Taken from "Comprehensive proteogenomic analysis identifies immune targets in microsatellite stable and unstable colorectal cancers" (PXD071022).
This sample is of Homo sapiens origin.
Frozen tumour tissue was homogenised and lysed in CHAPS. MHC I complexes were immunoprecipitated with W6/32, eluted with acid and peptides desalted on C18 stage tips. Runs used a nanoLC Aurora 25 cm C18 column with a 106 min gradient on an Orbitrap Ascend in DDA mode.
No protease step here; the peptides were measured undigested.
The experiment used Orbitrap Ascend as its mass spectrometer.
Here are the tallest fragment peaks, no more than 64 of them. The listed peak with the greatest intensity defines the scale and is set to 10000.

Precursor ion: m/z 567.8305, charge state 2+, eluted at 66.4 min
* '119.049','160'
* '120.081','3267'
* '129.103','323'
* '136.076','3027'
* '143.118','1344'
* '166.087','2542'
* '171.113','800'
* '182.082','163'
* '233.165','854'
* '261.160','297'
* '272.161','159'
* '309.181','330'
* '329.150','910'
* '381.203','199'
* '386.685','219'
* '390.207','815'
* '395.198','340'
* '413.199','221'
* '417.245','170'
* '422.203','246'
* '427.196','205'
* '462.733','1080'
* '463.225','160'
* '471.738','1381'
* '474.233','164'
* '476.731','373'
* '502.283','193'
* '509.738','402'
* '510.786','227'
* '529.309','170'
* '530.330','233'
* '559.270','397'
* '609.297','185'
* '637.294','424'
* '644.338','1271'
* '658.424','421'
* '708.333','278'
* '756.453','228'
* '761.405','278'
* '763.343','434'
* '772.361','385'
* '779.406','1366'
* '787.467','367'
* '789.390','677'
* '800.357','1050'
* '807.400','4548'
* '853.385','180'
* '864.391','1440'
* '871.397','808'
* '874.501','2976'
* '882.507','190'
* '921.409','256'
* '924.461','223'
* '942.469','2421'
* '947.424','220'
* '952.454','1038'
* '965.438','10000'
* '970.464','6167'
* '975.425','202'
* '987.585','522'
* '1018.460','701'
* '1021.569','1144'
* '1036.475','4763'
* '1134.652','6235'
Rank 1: FLSEKLERI
Confidence: good
Modified residues: none | Calculated monoisotopic mass: 1133.6445 Da | Mass error: +1.8 ppm | Explained intensity: 21% | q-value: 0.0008 | From protein: Selenoprotein F (SELENOF, O60613) | Position in protein: 157-165 | Protein's organism: Homo sapiens | Order not fixed by the main ion series: E7-R8
Assignments: 120.08 = immonium F, 233.17 = a2, 261.16 = b2, 417.25 = y3, 502.28 = b8++, 530.33 = y4, 658.42 = y5, 787.47 = y6, 874.50 = y7, 987.59 = y8, 1134.65 = precursor
Likely interfering peptide: VATTRDYYF/2 at m/z 568.28, with 166.09 = y1, 171.11 = b2, 272.16 = b3, 329.15 = y2, 529.31 = b5, 644.34 = b6, 763.34 = y5, 807.40 = b7, 864.39 = y6, 965.44 = y7, 970.46 = b8, 1036.48 = y8